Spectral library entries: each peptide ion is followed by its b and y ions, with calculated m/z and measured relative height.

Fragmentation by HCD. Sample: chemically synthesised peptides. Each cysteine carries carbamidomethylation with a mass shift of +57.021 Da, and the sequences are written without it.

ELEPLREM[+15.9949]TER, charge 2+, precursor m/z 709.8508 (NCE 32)
175.119	999	y1
243.134	444	b2
304.162	222	y2
524.266	666	y8^2+
645.330	333	y10^2+
867.457	222	b7

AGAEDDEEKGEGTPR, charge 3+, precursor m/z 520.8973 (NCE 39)
129.066	569	b2
175.119	220	y1
200.103	170	b3
272.172	230	y2
372.704	130	y7^2+
373.219	50	y3
430.241	320	y4
501.746	40	y9^2+
559.260	470	y10^2+
616.305	999	y6
616.773	370	y11^2+
681.294	100	y12^2+
744.400	440	y7
873.442	250	y8
1002.485	140	y9
1117.512	40	y10
1232.539	120	y11

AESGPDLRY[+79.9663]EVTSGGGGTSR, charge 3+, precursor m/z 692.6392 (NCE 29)
175.119	30	y1
201.087	380	b2
288.119	120	b3
339.662	40	y8^2+
390.186	60	y9^2+
420.220	50	y4
477.242	120	y5
534.263	360	y6
591.284	819	y7
599.742	250	b10^2+
649.277	140	b11^2+
678.317	899	y8
699.800	60	b12^2+
743.317	40	b13^2+
760.349	180	y14^2+
779.364	749	y9
866.389	200	y16^2+
878.433	130	y10
894.899	280	y17^2+
938.415	999	y18^2+
1198.478	170	b10
1297.546	160	b11

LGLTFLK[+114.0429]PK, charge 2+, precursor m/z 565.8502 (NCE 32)
147.113	50	y1
171.113	290	b2
244.166	619	y2
284.197	180	b3
373.732	50	y5^2+
385.245	140	b4
424.255	50	y6^2+
480.797	30	y7^2+
486.303	729	y3
509.308	20	y8^2+
532.313	100	b5
599.388	629	y4
645.397	20	b6
746.456	839	y5
847.504	999	y6
887.535	40	b7
960.588	120	y7
1017.609	380	y8

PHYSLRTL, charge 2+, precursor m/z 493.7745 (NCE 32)
132.102	20	y1
233.150	10	y2
235.119	549	b2
377.703	10	b6^2+
389.251	10	y3
398.182	30	b3
428.227	10	b7^2+
445.248	659	y7^2+
502.335	40	y4
589.367	350	y5
752.430	999	y6
889.489	160	y7

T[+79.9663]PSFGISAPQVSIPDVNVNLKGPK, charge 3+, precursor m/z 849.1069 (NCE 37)
147.113	40	y1
244.166	50	y2
279.074	50	b2
301.187	140	y3
429.282	130	y4
542.366	80	y5
590.838	200	y11^2+
647.380	20	y12^2+
656.409	160	y6
683.280	20	b6
755.477	80	y7
841.349	30	b8
869.520	180	y8
1083.616	80	y10
1180.668	999	y11
1182.650	50	y23^2+
1293.753	50	y12
1380.785	100	y13

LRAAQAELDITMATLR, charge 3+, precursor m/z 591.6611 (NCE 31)
175.119	110	y1
270.192	20	b2
270.666	20	b5^2+
288.203	10	y2
296.168	20	y5^2+
306.185	20	b6^2+
346.692	40	y6^2+
370.706	100	b7^2+
389.251	120	y3
412.267	40	b4
427.248	40	b8^2+
460.288	390	y4
484.762	90	b9^2+
540.325	190	b5
591.328	729	y5
591.828	130	b11^2+
611.362	250	b6
692.376	999	y6
716.877	50	y13^2+
740.405	659	b7
805.460	240	y7
853.489	130	b8
920.487	420	y8
968.516	819	b9
1033.571	120	y9
1081.600	50	b10
1162.614	10	y10
1182.648	20	b11

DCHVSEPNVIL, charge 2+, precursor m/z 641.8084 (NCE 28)
132.102	80	y1
245.186	639	y2
344.254	10	y3
413.124	70	b3
413.163	130	b7^2+
470.185	579	b8^2+
512.192	320	b4
519.719	839	b9^2+
555.350	40	y5
576.261	50	b10^2+
599.224	100	b5
728.267	639	b6
825.320	40	b7
939.362	999	b8
1038.431	969	b9
1151.515	40	b10